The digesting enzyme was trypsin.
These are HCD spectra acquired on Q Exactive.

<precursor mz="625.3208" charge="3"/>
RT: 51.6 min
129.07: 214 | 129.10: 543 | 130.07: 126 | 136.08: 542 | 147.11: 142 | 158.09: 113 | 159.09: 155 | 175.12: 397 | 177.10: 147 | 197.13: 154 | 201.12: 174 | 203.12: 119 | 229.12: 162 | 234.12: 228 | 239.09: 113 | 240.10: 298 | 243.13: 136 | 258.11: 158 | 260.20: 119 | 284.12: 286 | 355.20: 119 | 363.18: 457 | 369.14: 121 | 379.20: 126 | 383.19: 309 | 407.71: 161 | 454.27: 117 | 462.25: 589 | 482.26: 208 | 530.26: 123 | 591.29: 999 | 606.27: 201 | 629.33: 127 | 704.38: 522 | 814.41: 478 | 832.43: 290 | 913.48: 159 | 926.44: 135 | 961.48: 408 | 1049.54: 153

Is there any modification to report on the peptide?
None to report.

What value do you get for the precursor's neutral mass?
It is 1872.941 Da, since (m/z − 1.00728) × 3 gives that value.

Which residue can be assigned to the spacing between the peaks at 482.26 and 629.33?
A residue mass of 147.07, that of phenylalanine (F), matches the observed gap of 147.07.

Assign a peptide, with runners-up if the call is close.
VPADVFQGVEQIEVGMR (98%)

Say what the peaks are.
158.09 y1-NH3, 175.12 y1, 197.13 b2, 201.12 int(VE-CO), 229.12 int(VE), 240.10 int(EQ-H2O), 243.13 int(IE), 258.11 int(EQ), 284.12 int(PAD), 355.20 a4, 363.18 y3, 383.19 b4, 407.71 y7-H2O²⁺, 454.27 a5, 462.25 y4, 482.26 b5, 530.26 int(PADVF), 591.29 y5, 629.33 b6, 704.38 y6, 814.41 b8, 832.43 y7, 913.48 b9, 961.48 y8

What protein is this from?
Peptidyl-prolyl cis-trans isomerase (slyD, B6EPN3), residues 79 to 95.

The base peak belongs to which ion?
At m/z 591.29 the ion is y5, which denotes the last 5 residues (EVGMR), charge 1+.

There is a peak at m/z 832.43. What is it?
m/z 832.43 is assigned as y7, that is, the last 7 residues (QIEVGMR), charge 1+.